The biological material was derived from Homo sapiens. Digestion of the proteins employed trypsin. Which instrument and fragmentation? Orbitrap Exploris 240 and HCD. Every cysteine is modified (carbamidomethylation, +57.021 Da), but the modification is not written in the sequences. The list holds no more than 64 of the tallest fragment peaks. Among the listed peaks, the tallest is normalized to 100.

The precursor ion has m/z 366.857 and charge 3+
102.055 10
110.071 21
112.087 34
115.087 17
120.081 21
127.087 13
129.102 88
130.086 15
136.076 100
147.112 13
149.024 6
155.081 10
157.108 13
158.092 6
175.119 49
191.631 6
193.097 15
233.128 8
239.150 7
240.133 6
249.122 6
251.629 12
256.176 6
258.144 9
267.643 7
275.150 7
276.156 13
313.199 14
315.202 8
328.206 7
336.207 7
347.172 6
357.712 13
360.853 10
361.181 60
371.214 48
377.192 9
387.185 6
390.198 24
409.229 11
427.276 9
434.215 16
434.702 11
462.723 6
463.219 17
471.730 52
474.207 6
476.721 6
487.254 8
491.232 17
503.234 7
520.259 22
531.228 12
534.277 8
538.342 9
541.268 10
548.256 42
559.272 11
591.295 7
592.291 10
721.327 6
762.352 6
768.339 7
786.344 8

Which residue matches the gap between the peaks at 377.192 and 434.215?
The gap is 57.023, which matches glycine (G), residue mass 57.021.

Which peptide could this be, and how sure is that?
  RYGGGGYGRR, high, 99%

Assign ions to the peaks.
immonium R-NH3 (112.087); immonium Y (136.076); y1-H2O (157.108); y1-NH3 (158.092); y1 (175.119); y4-NH3++ (267.643); y4++ (276.156); p-H2O+++ (360.853); p-NH3+++ (361.181); y3-NH3 (371.214); b3 (377.192); y8++ (390.198); b4 (434.215); b9++ (462.723); y9-NH3++ (463.219); y9++ (471.730); b5-NH3 (474.207); b5 (491.232); a6 (520.259); b6-NH3 (531.228); y4-NH3 (534.277); b6 (548.256); y5-NH3 (591.295); b8 (768.339)

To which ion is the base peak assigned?
The peak at m/z 136.076 belongs to immonium Y, i.e. the immonium ion of tyrosine.

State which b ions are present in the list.
b3, b4, b5, b6, b8 and b9.

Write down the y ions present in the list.
y1, y4, y8 and y9.